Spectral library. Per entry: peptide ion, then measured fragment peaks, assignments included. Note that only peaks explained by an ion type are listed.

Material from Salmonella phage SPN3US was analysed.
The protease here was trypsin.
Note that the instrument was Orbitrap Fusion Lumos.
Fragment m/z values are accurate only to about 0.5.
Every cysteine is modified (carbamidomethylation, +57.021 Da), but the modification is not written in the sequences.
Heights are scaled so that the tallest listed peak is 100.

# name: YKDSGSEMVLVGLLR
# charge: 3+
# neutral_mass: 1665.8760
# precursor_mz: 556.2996
 m/z (Th) intensity assignment
-----------------------------
   136.11        25    imm(Y)
   175.17        17        y1
   271.17         9     y2-17
   288.22         9        y2
   384.32        11      b7^2
   401.27         9        y3
   449.89         9      b8^2
   458.32       100        y4
   459.25        11    y4 M+1
   539.27        15     y5-18
   670.44        72        y6
   671.37        12    y6 M+1
   767.26        23        b7
   769.45        18        y7
   898.24        34        b8
   997.34        26        b9
  1110.38         9       b10
END
Match probability: 0.99

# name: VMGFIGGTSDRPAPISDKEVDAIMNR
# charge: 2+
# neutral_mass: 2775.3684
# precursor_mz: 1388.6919
 m/z (Th) intensity assignment
-----------------------------
   175.00        18        y1
   272.17         3     y2-17
   288.08         4        b3
   289.19         4        y2
   403.06         5     y3-17
   407.23         4        a4
   420.22         6        y3
   435.17         4        b4
   520.25         3        a5
   533.22         4        y4
   604.20       100        y5
   719.41         5        y6
   818.38        10        y7
   897.66         8  y16-18^2
   906.45        75     y16^2
   965.43         4       b10
  1075.41        39        y9
  1076.25         5    y9 M+1
  1121.42        11       b11
  1122.51         3   b11 M+1
  1289.68         3       b13
  1379.61         4 prec-18^2
END
Match probability: 0.99

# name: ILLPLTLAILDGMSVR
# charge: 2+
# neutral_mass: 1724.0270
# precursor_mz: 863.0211
 m/z (Th) intensity assignment
-----------------------------
   175.12         9        y1
   199.20        45        a2
   227.16       100        b2
   312.17        25        a3
   340.26        11        b3
   361.19         7        y3
   538.27        11     y10^2
   549.28        41        y5
   633.37         8     b6-18
   651.42        10        b6
   664.28        30        y6
   684.32        14  y13-18^2
   693.28        32     y13^2
   749.98        15     y14^2
   777.32        46        y7
   890.39        45        y8
   961.41        66        y9
  1074.52        29       y10
  1175.54        36       y11
  1288.58         7       y12
  1385.65        58       y13
END
Match probability: 0.99

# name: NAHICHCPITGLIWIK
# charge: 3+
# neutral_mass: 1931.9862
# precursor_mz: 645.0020
 m/z (Th) intensity assignment
-----------------------------
   110.09        39    imm(H)
   129.06        48     y1-18
   147.10        50        y1
   158.03        23        a2
   159.07        52    imm(W)
   260.14        32        y2
   323.17        35        b3
   367.29        32      b6^2
   436.27        24        b4
   446.25        54        y3
   447.29       100      b7^2
   520.57        24      y9^2
   583.43        21     y14^3
   631.52        54     b11^2
   639.15        36 prec-18^3
   687.95        39     b12^2
   729.40        29        y6
   733.28        36        b6
   830.42        64        y7
   831.43        43    y7 M+1
   893.24        25        b7
  1040.53        39        y9
END
Match probability: 0.99